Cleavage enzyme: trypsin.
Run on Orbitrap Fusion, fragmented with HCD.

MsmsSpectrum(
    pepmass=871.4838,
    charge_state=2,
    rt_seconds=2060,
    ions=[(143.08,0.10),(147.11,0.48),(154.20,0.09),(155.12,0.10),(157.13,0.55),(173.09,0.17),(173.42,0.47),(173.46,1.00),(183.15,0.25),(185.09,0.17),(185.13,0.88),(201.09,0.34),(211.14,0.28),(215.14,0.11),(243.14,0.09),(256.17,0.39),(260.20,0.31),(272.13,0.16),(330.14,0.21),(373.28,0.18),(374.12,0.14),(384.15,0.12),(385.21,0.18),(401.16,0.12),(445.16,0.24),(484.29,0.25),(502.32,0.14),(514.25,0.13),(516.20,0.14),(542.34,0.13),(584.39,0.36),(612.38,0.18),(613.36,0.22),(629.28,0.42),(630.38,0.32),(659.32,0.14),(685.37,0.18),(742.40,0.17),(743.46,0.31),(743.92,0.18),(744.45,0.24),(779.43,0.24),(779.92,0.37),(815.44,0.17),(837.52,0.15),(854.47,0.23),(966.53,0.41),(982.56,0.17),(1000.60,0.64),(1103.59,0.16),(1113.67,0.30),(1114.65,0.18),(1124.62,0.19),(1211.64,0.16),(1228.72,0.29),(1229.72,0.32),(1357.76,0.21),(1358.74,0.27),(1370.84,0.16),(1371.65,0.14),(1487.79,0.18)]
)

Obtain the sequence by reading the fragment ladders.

The neutral mass calculated from the precursor m/z 871.4838 and charge 2+ is 1740.953 Da.

y series, read from the C-terminus, starting from water plus a proton (19.018):
y1 147.11: +128.09 = K
y2 260.20: +113.09 = L/I
y3 373.28: +113.08 = L/I
y4 502.32: +129.04 = E
y5 630.38: +128.06 = Q
y6 743.46: +113.08 = L/I
y8 1000.60: +257.14 = possibly E + K, or R + T
y9 1113.67: +113.07 = L/I
y11 1357.76: +244.09 = possibly M(+15.99) + P
Going from the last y ion to the whole peptide (MH+): 384.20 = a gap of unknown composition

We read the b series from the N-terminus, starting from a proton (1.007):
b2 185.13: +184.12 = possibly A + L/I
b3 256.17: +71.04 = A
b4 385.21: +129.04 = E
b5 514.25: +129.04 = E
b6 629.28: +115.03 = D

That gives (184.12 Da)AEEDL(257.14 Da)LQELLK; these steps do not settle the rest. L is written for L/I.

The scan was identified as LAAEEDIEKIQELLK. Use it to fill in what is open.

Gap 184.12 -> LA (184.121)
Gap 257.14 -> EK (257.138)
Whole peptide: calculated 1740.951 Da, measured 1740.953.

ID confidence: 0.99
Fragment ions: AA internal at 143.08 | y1 at 147.11 | a2 at 157.13 | AE-CO internal at 173.09 | b2 at 185.13 | AE internal at 201.09 | IE-CO internal at 215.14 | IE internal at 243.14 | b3 at 256.17 | y2 at 260.20 | y3 at 373.28 | EED internal at 374.12 | b4 at 385.21 | AEED internal at 445.16 | y4 at 502.32 | b5 at 514.25 | y5-H2O at 612.38 | y5-NH3 at 613.36 | b6 at 629.28 | y5 at 630.38 | y6 at 743.46 | y13++ at 779.43 | y8 at 1000.60 | y9 at 1113.67 | y10 at 1228.72 | y10 isotope at 1229.72 | y11 at 1357.76